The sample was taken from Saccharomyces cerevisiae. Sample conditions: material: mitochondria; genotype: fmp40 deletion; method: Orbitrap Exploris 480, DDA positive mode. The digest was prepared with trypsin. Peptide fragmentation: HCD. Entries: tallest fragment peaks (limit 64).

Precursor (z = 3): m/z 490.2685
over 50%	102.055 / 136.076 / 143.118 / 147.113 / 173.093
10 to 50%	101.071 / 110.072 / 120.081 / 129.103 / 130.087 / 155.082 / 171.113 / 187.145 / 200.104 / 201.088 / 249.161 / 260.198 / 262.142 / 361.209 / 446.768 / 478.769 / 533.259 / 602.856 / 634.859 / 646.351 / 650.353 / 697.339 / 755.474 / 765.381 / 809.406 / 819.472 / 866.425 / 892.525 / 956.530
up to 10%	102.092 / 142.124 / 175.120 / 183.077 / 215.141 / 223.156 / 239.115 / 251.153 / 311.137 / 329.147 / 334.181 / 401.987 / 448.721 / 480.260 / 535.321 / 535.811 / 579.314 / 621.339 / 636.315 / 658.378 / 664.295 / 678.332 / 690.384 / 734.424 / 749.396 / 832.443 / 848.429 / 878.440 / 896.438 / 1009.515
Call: AEAQLHGEIM(+15.99)LIK
Match confidence: confident, 98%
Mods: oxidation on M10; Chemical formula: C64H109N17O20S; Calculated mass: 1467.7756 Da; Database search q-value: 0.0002; Protein: Large ribosomal subunit protein bL17m (MRPL8, P22353); Position in protein: 178-190; Protein's organism: Saccharomyces cerevisiae; Neutral mass: 1467.784 Da
Peak identities:
Imm-Q	101.071
Imm-E	102.055
Imm-H	110.072
y(1)-H2O	129.103
y(1)-NH3	130.087
y(1)	147.113
a(2)	173.093
b(2)-H2O	183.077
y(3)++	187.145
b(2)	201.088
y(2)	260.198
EAQ-H2O internal	311.137
EAQ internal	329.147
y(8)-CH4SO++	446.768
y(8)++	478.769
y(11)-CH4SO++	602.856
y(11)++	634.859
y(7)-CH4SO	755.474
y(7)	819.472
y(8)-CH4SO	892.525
y(8)	956.530